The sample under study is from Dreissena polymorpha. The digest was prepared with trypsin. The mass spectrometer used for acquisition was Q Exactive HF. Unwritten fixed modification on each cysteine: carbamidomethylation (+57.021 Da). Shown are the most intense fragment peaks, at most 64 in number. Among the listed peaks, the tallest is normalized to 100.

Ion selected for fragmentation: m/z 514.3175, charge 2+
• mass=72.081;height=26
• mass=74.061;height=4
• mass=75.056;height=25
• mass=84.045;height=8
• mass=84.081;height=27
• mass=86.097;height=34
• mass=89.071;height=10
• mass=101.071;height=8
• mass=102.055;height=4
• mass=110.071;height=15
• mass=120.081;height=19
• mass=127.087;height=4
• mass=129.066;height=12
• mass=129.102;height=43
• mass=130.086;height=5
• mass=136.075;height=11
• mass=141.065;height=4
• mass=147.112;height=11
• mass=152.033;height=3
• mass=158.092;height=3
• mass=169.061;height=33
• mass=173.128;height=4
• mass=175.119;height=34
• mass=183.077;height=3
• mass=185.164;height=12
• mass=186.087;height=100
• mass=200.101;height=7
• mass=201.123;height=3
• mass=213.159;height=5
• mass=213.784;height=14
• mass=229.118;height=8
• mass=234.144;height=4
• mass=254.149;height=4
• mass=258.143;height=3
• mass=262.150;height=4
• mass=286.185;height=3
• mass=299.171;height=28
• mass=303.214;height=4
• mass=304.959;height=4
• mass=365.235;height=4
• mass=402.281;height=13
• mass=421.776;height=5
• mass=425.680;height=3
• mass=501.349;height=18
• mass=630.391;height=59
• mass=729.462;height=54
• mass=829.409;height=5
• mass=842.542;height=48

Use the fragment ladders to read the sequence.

From precursor m/z 514.3175 and charge 2+, the neutral mass comes to 1026.620 Da.

y series, C-terminal end first, starting from the mass of water plus a proton (19.018):
y1 175.119: +156.101 = R
y2 303.214: +128.095 = K
y3 402.281: +99.067 = V
y4 501.349: +99.068 = V
y5 630.391: +129.042 = E
y6 729.462: +99.071 = V
y7 842.542: +113.080 = L/I
Gap between the last y ion and the whole peptide (MH+): 185.09 = a gap (could be A + N, or G + Q, in either order)

Starting from a proton (1.007), the b series reads from the N-terminus:
b2 186.087: +185.080 = a gap (could be A + N, or G + Q, in either order)
b3 299.171: +113.084 = L/I

From these steps alone: <185.080>LVEVVKR. Each L may be isoleucine.

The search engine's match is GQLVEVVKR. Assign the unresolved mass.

185.080 Da is GQ, whose residues add up to 185.080.
The peptide's calculated mass is 1026.619 Da.

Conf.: near certain, 99%
Interpreted peaks: 186.087 (b2), 630.391 (y5), 729.462 (y6), 842.542 (y7), 86.097 (imm. L/I), 175.119 (y1), 169.061 (b2-17), 299.171 (b3), 84.081 (imm. K-17), 72.081 (imm. V), 501.349 (y4), 402.281 (y3), 185.164 (LV-28 internal), 84.045 (imm. E-18), 229.118 (VE internal), 101.071 (imm. Q), 421.776 (y7(2+)), 213.159 (LV internal), 102.055 (imm. E), 365.235 (y6(2+)), 303.214 (y2), 286.185 (y2-17), 158.092 (a2), 201.123 (VE-28 internal)